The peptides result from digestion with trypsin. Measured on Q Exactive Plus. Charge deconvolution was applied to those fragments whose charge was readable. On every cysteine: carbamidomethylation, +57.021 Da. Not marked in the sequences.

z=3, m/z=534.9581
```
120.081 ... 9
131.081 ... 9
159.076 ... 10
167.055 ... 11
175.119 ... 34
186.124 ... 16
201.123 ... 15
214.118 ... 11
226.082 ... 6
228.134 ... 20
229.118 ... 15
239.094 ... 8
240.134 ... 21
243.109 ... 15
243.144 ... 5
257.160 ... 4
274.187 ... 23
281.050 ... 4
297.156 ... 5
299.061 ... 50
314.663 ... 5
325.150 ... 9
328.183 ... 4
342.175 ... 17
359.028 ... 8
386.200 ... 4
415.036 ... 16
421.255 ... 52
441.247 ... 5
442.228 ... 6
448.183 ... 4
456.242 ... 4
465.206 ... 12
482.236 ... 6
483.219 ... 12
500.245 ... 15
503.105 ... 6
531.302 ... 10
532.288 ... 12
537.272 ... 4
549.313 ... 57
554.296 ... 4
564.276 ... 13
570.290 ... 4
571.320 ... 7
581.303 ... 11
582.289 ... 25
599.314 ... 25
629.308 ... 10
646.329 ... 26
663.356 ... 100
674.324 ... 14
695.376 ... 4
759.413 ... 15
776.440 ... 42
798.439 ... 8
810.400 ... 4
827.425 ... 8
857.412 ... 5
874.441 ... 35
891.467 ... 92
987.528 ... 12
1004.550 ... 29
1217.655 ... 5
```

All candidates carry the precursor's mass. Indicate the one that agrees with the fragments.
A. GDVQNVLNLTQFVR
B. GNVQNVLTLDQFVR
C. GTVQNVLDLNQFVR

GTVQNVLDLNQFVR, option C. For the b and y ions, the match counts are 4 for A, 4 for B and 14 for C.

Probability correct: 99%
Peak assignments: y1 175.119, y2 274.187, y3 421.255, y4 549.313, y5 663.356, y6 776.440, y7 891.467, y8 1004.550, y10 1217.655, b2 159.076, b4 386.200, b5 500.245, b6 599.314, b8 827.425, y2-17 257.160, y4-18 531.302, y4-17 532.288, y5-17 646.329, y6-17 759.413, y7-17 874.441, y8-17 987.528, b3-18 240.134, b5-18 482.236, b5-17 483.219, b6-18 581.303, b6-17 582.289, b7-17 695.376, b8-17 810.400, a2 131.081, a6 571.320, internal NV-28 186.124, internal TV 201.123, internal NV 214.118, internal VQ 228.134, internal LD 229.118, internal QN 243.109, internal VQN 342.175, internal VQNV 441.247, internal NVLD 442.228, internal LDLN 456.242, F immonium 120.081